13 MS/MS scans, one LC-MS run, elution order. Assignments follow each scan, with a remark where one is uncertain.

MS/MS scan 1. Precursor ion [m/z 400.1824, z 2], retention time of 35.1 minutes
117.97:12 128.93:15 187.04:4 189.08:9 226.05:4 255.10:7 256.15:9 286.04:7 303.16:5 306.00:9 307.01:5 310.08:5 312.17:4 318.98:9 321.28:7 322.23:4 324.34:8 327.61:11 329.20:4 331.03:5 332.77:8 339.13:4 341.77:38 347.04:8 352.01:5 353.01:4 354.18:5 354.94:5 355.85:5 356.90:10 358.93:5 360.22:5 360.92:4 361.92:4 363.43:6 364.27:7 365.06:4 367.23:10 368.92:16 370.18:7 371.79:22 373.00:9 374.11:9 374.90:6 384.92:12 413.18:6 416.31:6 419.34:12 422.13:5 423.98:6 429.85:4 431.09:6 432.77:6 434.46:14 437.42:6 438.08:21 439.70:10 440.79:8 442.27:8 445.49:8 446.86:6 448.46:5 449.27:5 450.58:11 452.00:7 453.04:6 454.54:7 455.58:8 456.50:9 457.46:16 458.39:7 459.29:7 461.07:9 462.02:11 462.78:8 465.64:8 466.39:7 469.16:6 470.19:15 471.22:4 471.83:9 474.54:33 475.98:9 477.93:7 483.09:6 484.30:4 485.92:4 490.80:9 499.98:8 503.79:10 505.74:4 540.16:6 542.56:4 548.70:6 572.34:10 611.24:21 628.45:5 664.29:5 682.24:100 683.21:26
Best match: DGHTEAAV, probability 50%
Measured neutral mass: 798.350 Da
Annotated peaks: 117.97 is y1; 189.08 is y2; 310.08 is b3; 341.77 is b7(2+); 540.16 is b5; 611.24 is b6; 664.29 is b7-18; 682.24 is b7; 683.21 is b7+i

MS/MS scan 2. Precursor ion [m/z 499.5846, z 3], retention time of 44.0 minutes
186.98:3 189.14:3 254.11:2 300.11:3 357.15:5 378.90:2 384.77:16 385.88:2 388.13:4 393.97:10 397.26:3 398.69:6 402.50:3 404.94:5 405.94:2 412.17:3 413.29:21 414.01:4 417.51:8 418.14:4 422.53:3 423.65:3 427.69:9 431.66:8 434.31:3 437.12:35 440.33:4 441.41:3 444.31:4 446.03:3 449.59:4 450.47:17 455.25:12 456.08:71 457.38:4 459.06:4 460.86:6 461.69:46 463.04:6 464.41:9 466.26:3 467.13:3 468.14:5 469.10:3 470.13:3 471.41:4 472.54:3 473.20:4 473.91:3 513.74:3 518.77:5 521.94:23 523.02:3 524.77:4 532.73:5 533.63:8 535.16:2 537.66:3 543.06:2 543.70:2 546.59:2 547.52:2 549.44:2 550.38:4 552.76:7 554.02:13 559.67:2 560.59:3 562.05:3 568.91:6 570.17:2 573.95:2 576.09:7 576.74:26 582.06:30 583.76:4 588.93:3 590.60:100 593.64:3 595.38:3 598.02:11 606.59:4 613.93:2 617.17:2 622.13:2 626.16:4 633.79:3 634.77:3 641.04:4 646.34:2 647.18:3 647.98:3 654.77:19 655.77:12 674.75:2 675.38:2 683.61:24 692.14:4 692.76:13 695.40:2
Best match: DAVQRMRANHEGI, probability 98%
Precursor error: +0.4 ppm
Measured neutral mass: 1495.732 Da
Stretches of unproven order: A2-R5, M6-N9
Annotated peaks: 189.14 is y2; 393.97 is b10(3+); 437.12 is b11(3+); 455.25 is y4; 456.08 is b12(3+) or b8-18(2+); 461.69 is y12(3+); 464.41 is y8(2+); 521.94 is b9(2+); 590.60 is b10(2+); 654.77 is b11(2+); 683.61 is b12(2+)

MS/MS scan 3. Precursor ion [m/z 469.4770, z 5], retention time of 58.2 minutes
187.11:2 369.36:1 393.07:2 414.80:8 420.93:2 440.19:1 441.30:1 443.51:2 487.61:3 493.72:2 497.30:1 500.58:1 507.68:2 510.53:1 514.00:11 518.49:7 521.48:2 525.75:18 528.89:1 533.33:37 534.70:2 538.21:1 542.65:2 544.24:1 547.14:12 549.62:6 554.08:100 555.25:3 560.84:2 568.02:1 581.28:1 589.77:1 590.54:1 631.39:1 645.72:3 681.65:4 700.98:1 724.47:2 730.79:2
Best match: none found
Measured neutral mass: 2342.349 Da

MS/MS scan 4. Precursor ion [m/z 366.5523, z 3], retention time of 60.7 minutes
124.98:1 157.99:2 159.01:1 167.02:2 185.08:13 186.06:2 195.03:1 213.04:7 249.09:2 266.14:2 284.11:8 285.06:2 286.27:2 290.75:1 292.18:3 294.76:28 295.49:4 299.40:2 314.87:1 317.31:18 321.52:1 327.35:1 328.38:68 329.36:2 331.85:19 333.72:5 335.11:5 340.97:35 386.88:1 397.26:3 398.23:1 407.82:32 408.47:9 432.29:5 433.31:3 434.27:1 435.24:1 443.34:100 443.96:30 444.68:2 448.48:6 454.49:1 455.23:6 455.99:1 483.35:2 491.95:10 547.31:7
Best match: DPALLRSGRL, probability 98%
Precursor error: -0.2 ppm
Measured neutral mass: 1096.635 Da
Stretches of unproven order: S7-L10
Annotated peaks: 185.08 is a2; 213.04 is b2; 266.14 is b3-18; 284.11 is b3; 294.76 is y5(2+); 328.38 is y9(3+); 333.72 is b6(2+); 397.26 is b4; 398.23 is b4+i; 407.82 is y7(2+); 432.29 is y4; 443.34 is y8(2+); 491.95 is y9(2+)

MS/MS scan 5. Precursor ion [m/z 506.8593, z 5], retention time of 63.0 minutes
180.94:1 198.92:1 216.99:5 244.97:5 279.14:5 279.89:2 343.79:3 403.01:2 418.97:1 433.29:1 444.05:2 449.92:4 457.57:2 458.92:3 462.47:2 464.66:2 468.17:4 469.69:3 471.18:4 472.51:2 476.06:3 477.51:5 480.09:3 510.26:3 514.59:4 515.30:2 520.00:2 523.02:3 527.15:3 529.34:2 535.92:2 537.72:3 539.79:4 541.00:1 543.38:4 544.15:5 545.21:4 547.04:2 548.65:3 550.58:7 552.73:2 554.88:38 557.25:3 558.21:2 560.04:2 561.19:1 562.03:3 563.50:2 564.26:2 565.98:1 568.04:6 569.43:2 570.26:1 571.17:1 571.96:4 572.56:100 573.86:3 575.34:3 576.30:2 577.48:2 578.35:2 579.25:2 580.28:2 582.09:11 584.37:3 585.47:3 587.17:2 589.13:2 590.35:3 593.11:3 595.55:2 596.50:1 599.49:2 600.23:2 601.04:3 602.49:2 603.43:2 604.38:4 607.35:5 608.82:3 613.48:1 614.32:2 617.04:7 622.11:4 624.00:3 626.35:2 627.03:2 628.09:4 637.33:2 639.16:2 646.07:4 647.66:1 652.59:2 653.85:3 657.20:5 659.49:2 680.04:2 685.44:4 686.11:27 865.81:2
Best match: DEAC(cam)SSLRLQQESKPDELRRL, probability 85%
Precursor error: -0.2 ppm
Measured neutral mass: 2529.260 Da
Stretches of unproven order: D1-C4, S5-L21
Annotated peaks: 476.06 is b4; 686.11 is y11(2+) or y17(3+)

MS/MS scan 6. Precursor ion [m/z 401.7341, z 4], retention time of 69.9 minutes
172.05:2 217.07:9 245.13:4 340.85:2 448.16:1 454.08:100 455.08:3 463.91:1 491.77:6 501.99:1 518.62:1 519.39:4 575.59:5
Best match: MIPIAIRWQGKKY, probability 85%
Precursor error: +0.3 ppm
Measured neutral mass: 1602.907 Da
Stretches of unproven order: M1-I2, P3-Y13
Annotated peaks: 217.07 is a2; 245.13 is b2; 454.08 is y11(3+)

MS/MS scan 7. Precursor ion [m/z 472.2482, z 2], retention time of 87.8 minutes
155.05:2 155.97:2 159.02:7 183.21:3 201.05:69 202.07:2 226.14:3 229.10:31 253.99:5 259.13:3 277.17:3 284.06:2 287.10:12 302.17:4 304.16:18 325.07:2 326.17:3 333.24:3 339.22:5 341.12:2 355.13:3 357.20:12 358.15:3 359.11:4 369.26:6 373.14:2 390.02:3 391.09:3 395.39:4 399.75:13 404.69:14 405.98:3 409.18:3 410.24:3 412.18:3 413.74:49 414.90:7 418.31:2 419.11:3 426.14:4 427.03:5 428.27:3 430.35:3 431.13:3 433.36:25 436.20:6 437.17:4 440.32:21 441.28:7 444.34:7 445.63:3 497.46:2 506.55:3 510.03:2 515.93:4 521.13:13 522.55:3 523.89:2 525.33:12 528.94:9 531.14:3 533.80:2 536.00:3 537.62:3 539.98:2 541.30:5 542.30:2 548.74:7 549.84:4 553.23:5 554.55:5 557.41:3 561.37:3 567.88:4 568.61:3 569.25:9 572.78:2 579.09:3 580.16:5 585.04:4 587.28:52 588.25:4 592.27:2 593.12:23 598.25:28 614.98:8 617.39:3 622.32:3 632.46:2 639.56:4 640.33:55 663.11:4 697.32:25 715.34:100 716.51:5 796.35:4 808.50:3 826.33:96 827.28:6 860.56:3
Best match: DIKPADWV, probability 95%
Precursor error: +0.8 ppm
Measured neutral mass: 942.482 Da
Stretches of unproven order: D1-I2, P4-A5
Annotated peaks: 159.02 is imm(W); 201.05 is a2; 229.10 is b2; 287.10 is y2-17; 304.16 is y2; 339.22 is b3-18; 357.20 is b3; 413.74 is b7(2+); 419.11 is y3; 525.33 is b5; 569.25 is y5-18; 587.28 is y5; 588.25 is y5+i; 622.32 is b6-18; 640.33 is b6; 697.32 is y6-18; 715.34 is y6; 716.51 is y6+i; 826.33 is b7; 827.28 is b7+i

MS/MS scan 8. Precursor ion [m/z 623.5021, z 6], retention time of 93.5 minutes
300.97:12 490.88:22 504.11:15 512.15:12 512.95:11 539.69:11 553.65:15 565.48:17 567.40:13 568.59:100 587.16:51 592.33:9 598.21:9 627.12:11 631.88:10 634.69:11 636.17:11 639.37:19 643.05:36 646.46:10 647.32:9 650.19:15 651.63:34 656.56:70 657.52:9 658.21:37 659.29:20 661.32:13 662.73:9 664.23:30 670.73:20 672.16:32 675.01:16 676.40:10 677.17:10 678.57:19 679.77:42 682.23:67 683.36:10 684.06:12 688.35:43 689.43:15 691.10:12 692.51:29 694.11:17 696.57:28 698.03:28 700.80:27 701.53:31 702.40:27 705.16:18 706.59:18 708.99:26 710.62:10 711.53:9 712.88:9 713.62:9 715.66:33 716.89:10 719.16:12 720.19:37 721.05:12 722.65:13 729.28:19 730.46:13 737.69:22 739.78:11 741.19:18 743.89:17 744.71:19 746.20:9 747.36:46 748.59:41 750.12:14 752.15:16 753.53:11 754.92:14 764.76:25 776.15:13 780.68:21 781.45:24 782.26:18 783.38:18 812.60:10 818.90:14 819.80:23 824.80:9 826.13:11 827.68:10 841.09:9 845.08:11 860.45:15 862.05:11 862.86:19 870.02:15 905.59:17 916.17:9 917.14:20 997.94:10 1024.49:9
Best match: DTDGPRLLRGTEIRLFMKEDQLQYLEEKTIK, probability 95%
Precursor error: +0.6 ppm
Measured neutral mass: 3734.969 Da
Stretches of unproven order: D1-R9, G10-E12, I13-M17, K18-Y24, E26-K31
Annotated peaks: 656.56 is b12(2+); 658.21 is b17(3+); 747.36 is y6; 860.45 is y7; 1024.49 is b9

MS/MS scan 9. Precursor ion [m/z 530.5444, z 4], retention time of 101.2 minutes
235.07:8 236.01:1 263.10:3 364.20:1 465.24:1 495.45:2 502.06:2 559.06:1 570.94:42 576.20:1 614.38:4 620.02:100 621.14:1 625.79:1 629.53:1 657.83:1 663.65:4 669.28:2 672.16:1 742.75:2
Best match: DFFPELKRKVDDVRELL, probability 90%
Precursor error: +0.5 ppm
Measured neutral mass: 2118.148 Da
Stretches of unproven order: D1-F2, P4-L16
Annotated peaks: 235.07 is a2; 263.10 is b2; 570.94 is y14(3+); 620.02 is y15(3+); 663.65 is b16(3+)

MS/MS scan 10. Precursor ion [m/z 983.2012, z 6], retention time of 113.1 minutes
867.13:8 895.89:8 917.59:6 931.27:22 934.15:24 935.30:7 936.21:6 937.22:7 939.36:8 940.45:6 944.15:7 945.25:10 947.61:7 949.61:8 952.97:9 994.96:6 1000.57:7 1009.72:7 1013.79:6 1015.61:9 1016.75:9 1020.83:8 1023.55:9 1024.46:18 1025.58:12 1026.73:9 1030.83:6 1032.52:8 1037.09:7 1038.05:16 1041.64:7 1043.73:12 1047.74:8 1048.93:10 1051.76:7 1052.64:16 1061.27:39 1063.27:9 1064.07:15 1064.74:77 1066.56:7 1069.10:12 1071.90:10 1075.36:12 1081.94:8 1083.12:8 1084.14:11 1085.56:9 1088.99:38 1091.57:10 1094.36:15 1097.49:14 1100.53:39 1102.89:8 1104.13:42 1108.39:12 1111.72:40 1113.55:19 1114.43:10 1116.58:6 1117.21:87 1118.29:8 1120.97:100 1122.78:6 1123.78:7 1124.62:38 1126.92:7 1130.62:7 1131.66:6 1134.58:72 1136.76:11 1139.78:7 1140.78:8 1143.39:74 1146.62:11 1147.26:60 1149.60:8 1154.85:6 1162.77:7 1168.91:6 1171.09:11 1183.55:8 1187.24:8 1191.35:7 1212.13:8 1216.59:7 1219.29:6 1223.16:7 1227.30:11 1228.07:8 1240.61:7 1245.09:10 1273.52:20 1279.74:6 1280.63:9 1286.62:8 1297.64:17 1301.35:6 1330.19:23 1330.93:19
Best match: unknown
Measured neutral mass: 5893.164 Da

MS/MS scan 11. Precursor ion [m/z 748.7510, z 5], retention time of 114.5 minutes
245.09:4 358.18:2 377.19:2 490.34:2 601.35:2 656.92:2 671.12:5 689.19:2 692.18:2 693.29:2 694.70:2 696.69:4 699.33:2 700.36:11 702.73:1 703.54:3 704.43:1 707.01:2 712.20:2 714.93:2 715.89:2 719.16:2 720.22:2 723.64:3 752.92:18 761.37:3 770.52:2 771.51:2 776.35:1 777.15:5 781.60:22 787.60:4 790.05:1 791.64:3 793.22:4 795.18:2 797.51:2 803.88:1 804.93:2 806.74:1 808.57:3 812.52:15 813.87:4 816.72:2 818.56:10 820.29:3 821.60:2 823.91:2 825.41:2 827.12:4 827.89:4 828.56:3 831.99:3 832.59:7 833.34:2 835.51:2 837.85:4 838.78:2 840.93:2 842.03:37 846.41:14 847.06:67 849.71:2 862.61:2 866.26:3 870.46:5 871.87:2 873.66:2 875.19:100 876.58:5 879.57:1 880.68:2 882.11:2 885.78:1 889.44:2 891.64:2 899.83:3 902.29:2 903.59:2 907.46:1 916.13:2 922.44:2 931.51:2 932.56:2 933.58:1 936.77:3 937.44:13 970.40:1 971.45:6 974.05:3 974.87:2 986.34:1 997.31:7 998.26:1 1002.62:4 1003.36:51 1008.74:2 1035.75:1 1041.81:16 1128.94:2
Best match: DELGGFDPTWTSGFIQIESMRLRNSDEGKHWM, probability 90%
Precursor error: -0.2 ppm
Measured neutral mass: 3738.719 Da
Stretches of unproven order: D1-E2, G4-W10, T11-Q16, I17-S25, D26-M32
Annotated peaks: 245.09 is b2; 358.18 is b3; 700.36 is y17-18(3+); 812.52 is b15(2+) or y20(3+); 875.19 is y22(3+); 876.58 is b16(2+); 902.29 is y7; 971.45 is y8-18

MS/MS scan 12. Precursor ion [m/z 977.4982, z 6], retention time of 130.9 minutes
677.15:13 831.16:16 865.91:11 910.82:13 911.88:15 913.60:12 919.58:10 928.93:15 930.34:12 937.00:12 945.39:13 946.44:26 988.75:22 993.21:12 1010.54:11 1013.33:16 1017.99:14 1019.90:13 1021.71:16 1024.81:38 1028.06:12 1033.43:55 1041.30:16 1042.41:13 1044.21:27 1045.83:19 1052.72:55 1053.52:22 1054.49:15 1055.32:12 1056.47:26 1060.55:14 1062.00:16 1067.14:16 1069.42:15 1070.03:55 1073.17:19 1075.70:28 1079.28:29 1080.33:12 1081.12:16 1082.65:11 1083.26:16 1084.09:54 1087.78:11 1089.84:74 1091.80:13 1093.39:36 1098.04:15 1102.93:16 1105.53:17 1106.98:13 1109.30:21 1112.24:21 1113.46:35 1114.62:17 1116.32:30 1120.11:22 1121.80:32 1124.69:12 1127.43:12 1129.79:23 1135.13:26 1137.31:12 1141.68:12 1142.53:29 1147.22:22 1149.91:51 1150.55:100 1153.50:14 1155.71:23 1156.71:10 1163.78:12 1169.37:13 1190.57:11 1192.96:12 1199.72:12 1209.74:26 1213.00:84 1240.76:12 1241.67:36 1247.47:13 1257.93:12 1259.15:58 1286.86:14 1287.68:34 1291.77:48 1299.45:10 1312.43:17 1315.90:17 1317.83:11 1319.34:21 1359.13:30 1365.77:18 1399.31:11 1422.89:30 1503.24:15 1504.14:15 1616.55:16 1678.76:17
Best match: none found
Measured neutral mass: 5858.946 Da

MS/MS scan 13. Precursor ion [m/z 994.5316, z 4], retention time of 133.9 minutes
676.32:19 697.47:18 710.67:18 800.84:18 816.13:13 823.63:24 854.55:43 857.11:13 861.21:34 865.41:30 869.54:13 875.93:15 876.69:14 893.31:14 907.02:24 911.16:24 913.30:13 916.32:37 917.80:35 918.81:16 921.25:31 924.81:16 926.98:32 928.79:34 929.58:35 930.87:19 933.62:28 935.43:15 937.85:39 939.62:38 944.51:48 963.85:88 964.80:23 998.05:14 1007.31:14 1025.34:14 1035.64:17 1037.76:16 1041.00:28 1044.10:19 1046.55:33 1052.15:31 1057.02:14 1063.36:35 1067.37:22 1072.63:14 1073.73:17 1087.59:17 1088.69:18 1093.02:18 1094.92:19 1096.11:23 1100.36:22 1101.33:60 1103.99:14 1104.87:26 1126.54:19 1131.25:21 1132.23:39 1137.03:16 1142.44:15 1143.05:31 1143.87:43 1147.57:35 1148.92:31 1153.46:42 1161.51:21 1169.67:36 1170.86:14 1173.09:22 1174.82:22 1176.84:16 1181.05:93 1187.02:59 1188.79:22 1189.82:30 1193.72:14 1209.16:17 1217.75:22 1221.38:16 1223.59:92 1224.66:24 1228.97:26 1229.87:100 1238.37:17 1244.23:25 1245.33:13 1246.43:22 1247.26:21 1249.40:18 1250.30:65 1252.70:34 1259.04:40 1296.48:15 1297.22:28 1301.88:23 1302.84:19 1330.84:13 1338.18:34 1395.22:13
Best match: DLPQEILASYKEAYETLGKIGKLILTTYFGSLQSNA, probability 85%
Precursor error: +1.1 ppm
Measured neutral mass: 3974.097 Da
Stretches of unproven order: D1-A13, Y14-I20, G21-I24, L25-T26, T27-F29, G30-S31, L32-A36
Annotated peaks: 676.32 is y7; 963.85 is b26(3+); 1087.59 is y10; 1132.23 is b20(2+); 1148.92 is b31(3+); 1259.04 is y23(2+); 1338.18 is b24(2+)

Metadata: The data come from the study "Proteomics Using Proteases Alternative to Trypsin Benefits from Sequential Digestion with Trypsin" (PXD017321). This sample is of Schizosaccharomyces pombe OY26 origin. Sample details: strain: oy26; material: whole cell lysate; extract: in-gel digest with AspN. The sample was digested using Asp-N. Mass spectrometer: LTQ Orbitrap Elite. Fragmentation method: CID. Low-resolution MS/MS; allow 0.5 m/z on fragment masses.